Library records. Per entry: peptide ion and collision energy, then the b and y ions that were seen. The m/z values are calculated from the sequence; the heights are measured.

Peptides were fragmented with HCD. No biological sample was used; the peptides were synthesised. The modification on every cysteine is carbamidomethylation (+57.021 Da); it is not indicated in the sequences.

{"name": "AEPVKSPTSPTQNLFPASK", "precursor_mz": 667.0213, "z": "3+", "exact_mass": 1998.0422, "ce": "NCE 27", "mz_array": [147.113,201.087,234.145,298.140,305.182,388.719,397.208,402.235,452.748,503.272,525.303,548.288,549.303,551.798,595.314,612.335,662.387,669.338,694.364,725.880,737.880,776.430,801.928,810.436,851.462,897.468,899.989,904.489,1005.536,1095.568,1102.589,1189.621,1387.722,1474.754], "intensity_array": [7,65,9,2,3,5,3,76,6,11,2,2,50,70,19,8,19,7,3,10,6,40,11,6,5,21,100,19,12,4,11,2,6,4], "annotation": ["y1","b2","y2","b3","y3","y7(2+)","b4","y4","y8(2+)","y9(2+)","b5","b11(2+)","y5","y10(2+)","y11(2+)","b6","y6","b13(2+)","y13(2+)","b14(2+)","y14(2+)","y7","y15(2+)","b8","y16(2+)","b9","y17(2+)","y8","y9","b11","y10","y11","y13","y14"]}

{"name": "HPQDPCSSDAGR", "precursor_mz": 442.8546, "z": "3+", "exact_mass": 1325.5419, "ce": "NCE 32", "mz_array": [175.119,232.140,235.119,303.178,363.178,418.204,478.204,505.237,575.257,592.269,735.288,752.299], "intensity_array": [31,7,36,85,6,51,100,55,24,99,7,6], "annotation": ["y1","y2","b2","y3","b3","y4","b4","y5","b5","y6","b6","y7"]}

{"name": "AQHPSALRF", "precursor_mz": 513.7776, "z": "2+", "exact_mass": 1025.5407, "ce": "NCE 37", "mz_array": [166.086,200.103,322.187,337.162,345.700,414.230,506.309,593.341,690.393,705.368,827.452], "intensity_array": [17,4,2,11,6,7,3,10,100,1,16], "annotation": ["y1","b2","y2","b3","y6(2+)","y7(2+)","y4","y5","y6","b7","y7"]}

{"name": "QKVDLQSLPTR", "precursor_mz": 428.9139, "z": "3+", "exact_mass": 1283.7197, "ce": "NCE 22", "mz_array": [175.119,187.113,236.132,243.655,257.161,276.167,287.171,292.674,351.201,356.229,356.703,373.219,400.219,407.743,456.761,465.256,471.256,486.303,514.790,573.336,578.838,584.340,701.394,712.399,799.431,814.478,912.515,929.505,1028.573], "intensity_array": [3,11,1,3,1,2,1,2,2,1,6,100,6,1,2,1,3,11,1,46,2,5,2,2,7,1,1,1,1], "annotation": ["y1","y3(2+)","b4(2+)","y4(2+)","b2","y2","y5(2+)","b5(2+)","y6(2+)","b3","b6(2+)","y3","b7(2+)","y7(2+)","b8(2+)","y8(2+)","b4","y4","y9(2+)","y5","y10(2+)","b5","y6","b6","b7","y7","b8","y8","y9"]}

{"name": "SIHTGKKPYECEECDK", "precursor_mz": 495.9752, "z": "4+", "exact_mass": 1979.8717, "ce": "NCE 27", "mz_array": [147.113,201.123,211.589,262.140,276.110,312.677,338.182,376.724,381.205,420.647,422.170,434.548,439.230,477.563,496.251,506.782,520.577,548.573,551.213,571.304,594.259,615.226,624.346,631.954,651.319,679.274,680.256,715.840,752.441,771.832,780.362,822.356,840.286,969.329,1229.445], "intensity_array": [5,6,1,5,1,1,5,1,4,4,21,8,2,7,100,2,5,3,25,7,37,2,1,5,6,1,14,7,1,1,2,2,7,1,1], "annotation": ["y1","b2","y3(2+)","y2","y4(2+)","b6(2+)","b3","b7(2+)","b10(3+)","y6(2+)","y3","b11(3+)","b4","b12(3+)","b5","b9(2+)","b13(3+)","y13(3+)","y4","b10(2+)","y14(3+)","y9(2+)","b6","y15(3+)","b11(2+)","y10(2+)","y5","b12(2+)","b7","y12(2+)","b13(2+)","y13(2+)","y6","y7","y9"]}

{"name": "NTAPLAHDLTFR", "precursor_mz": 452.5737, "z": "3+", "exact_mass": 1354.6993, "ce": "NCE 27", "mz_array": [175.119,216.098,287.135,322.187,394.706,423.235,430.225,486.767,535.293,570.812,621.336,651.346,788.405,859.442,972.526,1069.579], "intensity_array": [7,16,1,4,11,6,16,17,100,36,6,18,18,19,7,2], "annotation": ["y1","b2","b3","y2","y6(2+)","y3","y7(2+)","y8(2+)","y9(2+)","y10(2+)","y11(2+)","y5","y6","y7","y8","y9"]}

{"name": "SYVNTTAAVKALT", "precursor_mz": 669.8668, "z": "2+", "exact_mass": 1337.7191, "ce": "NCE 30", "mz_array": [120.066,233.150,251.103,304.187,350.171,387.740,432.282,464.214,518.277,531.350,553.796,565.262,602.387,666.309,673.424,737.346,774.472,808.384,875.520,907.452,989.563,1035.547,1088.631,1106.584,1219.668], "intensity_array": [10,7,100,1,21,1,34,5,1,10,3,5,11,1,14,1,14,3,8,3,15,1,7,11,2], "annotation": ["y1","y2","b2","y3","b3","y8(2+)","y4","b4","b10(2+)","y5","b11(2+)","b5","y6","b6","y7","b7","y8","b8","y9","b9","y10","b10","y11","b11","b12"]}

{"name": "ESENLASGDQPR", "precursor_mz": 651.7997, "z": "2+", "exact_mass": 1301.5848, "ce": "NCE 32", "mz_array": [175.119,217.082,272.172,330.159,346.124,400.230,422.220,460.167,479.241,515.257,572.279,644.289,659.311,730.348,843.432,957.475,1086.517,1173.549], "intensity_array": [2,7,14,1,3,22,1,6,1,5,25,2,75,100,17,14,3,1], "annotation": ["y1","b2","y2","y6(2+)","b3","y3","y8(2+)","b4","y9(2+)","y4","y5","b6","y6","y7","y8","y9","y10","y11"]}